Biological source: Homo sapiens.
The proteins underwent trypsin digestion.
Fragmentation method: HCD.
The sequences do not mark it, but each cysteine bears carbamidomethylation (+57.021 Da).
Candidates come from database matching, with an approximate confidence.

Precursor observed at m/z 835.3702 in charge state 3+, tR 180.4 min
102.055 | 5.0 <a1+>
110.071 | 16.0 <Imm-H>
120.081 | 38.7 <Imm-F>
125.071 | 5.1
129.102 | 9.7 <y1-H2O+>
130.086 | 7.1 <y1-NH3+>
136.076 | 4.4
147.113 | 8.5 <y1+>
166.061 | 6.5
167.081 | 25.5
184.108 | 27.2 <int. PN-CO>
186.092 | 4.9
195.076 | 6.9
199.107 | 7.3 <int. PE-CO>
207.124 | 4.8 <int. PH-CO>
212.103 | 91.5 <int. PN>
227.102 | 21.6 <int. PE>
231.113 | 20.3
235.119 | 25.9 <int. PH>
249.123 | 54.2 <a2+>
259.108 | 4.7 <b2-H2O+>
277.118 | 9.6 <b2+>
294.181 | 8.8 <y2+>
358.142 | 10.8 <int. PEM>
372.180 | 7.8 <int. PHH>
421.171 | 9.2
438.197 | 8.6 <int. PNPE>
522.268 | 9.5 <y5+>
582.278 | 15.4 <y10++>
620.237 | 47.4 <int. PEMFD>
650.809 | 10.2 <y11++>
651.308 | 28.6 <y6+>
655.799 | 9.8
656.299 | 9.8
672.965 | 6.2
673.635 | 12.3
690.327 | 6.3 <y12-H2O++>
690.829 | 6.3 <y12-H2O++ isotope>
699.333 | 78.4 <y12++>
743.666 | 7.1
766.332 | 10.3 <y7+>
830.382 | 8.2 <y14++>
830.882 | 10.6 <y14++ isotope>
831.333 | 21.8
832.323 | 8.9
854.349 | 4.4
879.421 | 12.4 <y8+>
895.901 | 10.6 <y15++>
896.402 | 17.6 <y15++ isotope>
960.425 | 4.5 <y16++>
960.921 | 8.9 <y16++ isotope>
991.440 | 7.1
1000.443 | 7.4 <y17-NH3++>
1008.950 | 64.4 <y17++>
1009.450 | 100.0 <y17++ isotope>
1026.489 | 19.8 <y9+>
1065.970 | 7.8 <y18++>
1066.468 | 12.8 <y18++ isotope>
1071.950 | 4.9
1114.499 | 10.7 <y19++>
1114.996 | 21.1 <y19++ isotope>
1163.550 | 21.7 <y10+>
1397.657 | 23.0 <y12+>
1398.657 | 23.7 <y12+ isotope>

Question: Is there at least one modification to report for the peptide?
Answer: None.

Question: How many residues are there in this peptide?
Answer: Residues: 21.

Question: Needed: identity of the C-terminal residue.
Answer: K = lysine.

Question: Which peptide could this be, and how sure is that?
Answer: EFPNPEMFDPHHFLDEGGNFK, 99%

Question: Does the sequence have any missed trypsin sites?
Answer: None.